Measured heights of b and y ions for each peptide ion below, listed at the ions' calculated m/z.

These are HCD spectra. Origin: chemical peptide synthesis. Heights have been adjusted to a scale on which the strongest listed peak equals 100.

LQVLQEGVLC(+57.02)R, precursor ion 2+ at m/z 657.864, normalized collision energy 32
    175.12 : 10 (y1)
    242.15 : 100 (b2)
    335.15 : 8 (y2)
    341.22 : 40 (b3)
    448.23 : 13 (y3)
    454.30 : 5 (b4)
    487.76 : 2 (y8 2+)
    547.30 : 3 (y4)
    604.32 : 31 (y5)
    733.37 : 29 (y6)
    861.42 : 46 (y7)
    974.51 : 57 (y8)
    1073.58 : 56 (y9)
    1201.64 : 4 (y10)

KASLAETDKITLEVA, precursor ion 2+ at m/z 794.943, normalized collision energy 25
    189.12 : 7 (y2)
    200.14 : 4 (b2)
    287.17 : 2 (b3)
    318.17 : 5 (y3)
    400.26 : 7 (b4)
    431.25 : 4 (y4)
    471.29 : 9 (b5)
    529.30 : 2 (b10 2+)
    532.30 : 3 (y5)
    579.82 : 6 (b11 2+)
    600.34 : 12 (b6)
    636.36 : 15 (b12 2+)
    700.89 : 62 (b13 2+)
    701.38 : 29 (b7)
    750.42 : 100 (b14 2+)
    773.48 : 4 (y7)
    816.41 : 7 (b8)
    944.50 : 5 (b9)
    989.55 : 3 (y9)
    1057.59 : 11 (b10)
    1158.64 : 6 (b11)
    1189.63 : 5 (y11)
    1271.72 : 4 (b12)
    1389.75 : 2 (y13)
    1400.76 : 3 (b13)

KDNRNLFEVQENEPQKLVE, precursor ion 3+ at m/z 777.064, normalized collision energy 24
    148.06 : 29 (y1)
    244.13 : 9 (b2)
    247.13 : 47 (y2)
    357.21 : 9 (y6 2+)
    360.21 : 6 (y3)
    444.74 : 17 (b7 2+)
    488.31 : 18 (y4)
    509.26 : 29 (b8 2+)
    558.79 : 47 (b9 2+)
    622.82 : 48 (b10 2+)
    687.34 : 35 (b11 2+)
    713.42 : 50 (y6)
    741.40 : 8 (b6)
    744.37 : 29 (b12 2+)
    794.90 : 9 (y13 2+)
    808.89 : 100 (b13 2+)
    857.41 : 11 (b14 2+)
    921.44 : 73 (b15 2+)
    956.50 : 14 (y8)
    985.49 : 67 (b16 2+)
    1017.51 : 14 (b8)
    1042.03 : 80 (b17 2+)
    1043.53 : 9 (y17 2+)
    1085.55 : 18 (y9)
    1091.57 : 32 (b18 2+)
    1116.58 : 14 (b9)

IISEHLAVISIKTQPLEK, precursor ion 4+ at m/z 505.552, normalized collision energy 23
    147.11 : 2 (y1)
    227.18 : 8 (b2)
    422.25 : 1 (y7 2+)
    522.31 : 4 (y9 2+)
    526.32 : 7 (y14 3+)
    578.85 : 3 (y10 2+)
    580.31 : 2 (b5)
    598.34 : 100 (y16 3+)
    628.38 : 4 (y11 2+)
    636.04 : 41 (y17 3+)
    663.90 : 4 (y12 2+)
    715.40 : 3 (y6)
    720.45 : 3 (y13 2+)
    788.97 : 2 (y14 2+)